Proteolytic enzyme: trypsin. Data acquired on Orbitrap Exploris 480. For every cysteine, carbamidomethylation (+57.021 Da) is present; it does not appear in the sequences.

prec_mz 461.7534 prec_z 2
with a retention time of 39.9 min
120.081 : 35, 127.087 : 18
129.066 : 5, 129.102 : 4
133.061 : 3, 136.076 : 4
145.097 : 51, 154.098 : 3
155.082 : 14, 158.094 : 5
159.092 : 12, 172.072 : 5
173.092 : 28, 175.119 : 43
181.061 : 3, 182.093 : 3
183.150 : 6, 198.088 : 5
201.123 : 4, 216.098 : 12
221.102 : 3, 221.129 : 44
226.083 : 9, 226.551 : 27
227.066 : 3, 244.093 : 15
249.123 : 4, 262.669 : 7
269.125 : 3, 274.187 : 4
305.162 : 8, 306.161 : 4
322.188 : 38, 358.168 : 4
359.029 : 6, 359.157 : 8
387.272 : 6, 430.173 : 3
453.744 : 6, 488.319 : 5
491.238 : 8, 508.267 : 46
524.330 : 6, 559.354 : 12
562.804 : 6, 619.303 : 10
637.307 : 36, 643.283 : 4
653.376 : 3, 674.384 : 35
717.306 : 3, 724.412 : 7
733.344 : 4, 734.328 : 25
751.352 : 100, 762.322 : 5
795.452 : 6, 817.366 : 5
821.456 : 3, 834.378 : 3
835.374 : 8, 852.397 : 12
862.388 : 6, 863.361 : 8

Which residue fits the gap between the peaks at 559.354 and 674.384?
Gap of 115.030 observed, consistent with residue mass 115.027 for aspartate (D).

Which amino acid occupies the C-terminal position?
Arginine, written R.

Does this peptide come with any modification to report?
No, nothing to report.

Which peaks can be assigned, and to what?
- y1, 175.12
- y3, 387.27
- y4, 488.32
- y5, 559.35
- y6, 674.38
- y7, 821.46
- b2, 249.12
- y1-NH3, 158.09
- a2, 221.13
- immonium F, 120.08

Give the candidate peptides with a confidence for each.
TFDATVIR
Match confidence: 99%
Looks chimeric with: QAFDQAAEHLVR, 3+, precursor 462.24. Ions: y2 274.19, y4 524.33, y5 653.38, y6 724.41, y7 795.45